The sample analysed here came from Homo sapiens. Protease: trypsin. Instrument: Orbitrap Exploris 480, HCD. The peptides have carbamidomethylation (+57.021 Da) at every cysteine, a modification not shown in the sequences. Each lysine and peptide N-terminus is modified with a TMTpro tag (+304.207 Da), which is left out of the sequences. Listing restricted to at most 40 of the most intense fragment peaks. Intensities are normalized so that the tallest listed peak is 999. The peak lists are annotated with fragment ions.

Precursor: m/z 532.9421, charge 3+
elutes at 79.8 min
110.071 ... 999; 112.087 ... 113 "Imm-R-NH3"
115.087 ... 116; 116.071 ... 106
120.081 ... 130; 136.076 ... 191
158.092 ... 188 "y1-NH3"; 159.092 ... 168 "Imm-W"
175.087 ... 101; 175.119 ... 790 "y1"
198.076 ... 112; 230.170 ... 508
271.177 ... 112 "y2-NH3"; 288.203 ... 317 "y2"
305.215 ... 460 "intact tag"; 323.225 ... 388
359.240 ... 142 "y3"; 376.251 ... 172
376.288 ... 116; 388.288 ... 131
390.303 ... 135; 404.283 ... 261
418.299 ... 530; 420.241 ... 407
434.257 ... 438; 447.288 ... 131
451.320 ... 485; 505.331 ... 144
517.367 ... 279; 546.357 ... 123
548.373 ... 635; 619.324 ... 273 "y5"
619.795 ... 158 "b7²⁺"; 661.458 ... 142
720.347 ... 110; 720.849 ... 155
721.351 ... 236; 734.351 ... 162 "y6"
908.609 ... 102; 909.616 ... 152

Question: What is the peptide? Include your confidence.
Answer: SREWDMEALR - 99%

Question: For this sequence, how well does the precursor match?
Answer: Using the theoretical m/z of 532.9423, one obtains an error of -0.4 ppm.

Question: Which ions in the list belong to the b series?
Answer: b7.

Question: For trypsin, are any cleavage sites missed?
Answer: 1 in total, after R2.

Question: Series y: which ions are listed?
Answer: y1, y2, y3, y5 and y6.